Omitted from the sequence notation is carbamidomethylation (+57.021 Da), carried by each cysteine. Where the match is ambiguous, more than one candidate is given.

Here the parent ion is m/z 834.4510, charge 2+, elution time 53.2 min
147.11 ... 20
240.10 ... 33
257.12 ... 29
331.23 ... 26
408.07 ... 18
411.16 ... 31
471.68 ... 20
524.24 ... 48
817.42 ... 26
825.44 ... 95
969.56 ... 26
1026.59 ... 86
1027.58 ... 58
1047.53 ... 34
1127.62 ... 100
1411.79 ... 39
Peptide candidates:
  QQGNITGPDIAELLAK [90%]
Chemical formula: C72H122N20O25; Calculated monoisotopic mass: 1666.8890 Da; Precursor error: -0.9 ppm; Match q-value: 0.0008; Residues whose order the peaks leave open: G3-I5, P8-L13, L14-A15
Annotation: [(147.11, "y1"), (240.10, "b2-NH3"), (257.12, "b2"), (331.23, "y3"), (411.16, "b4-NH3"), (524.24, "b5-NH3"), (825.44, "prec-H2O(2+)"), (969.56, "y9"), (1026.59, "y10"), (1127.62, "y11"), (1411.79, "y14")]

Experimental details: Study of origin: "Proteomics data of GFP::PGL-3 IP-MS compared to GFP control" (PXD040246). In terms of species, the sample is from Caenorhabditis elegans. The sample: material: embryos; treatment: heat stress (26 °C); extract: GFP-Trap immunoprecipitation. Digestion protease: trypsin. The spectra come from Orbitrap Exploris 480, and fragmentation was by HCD.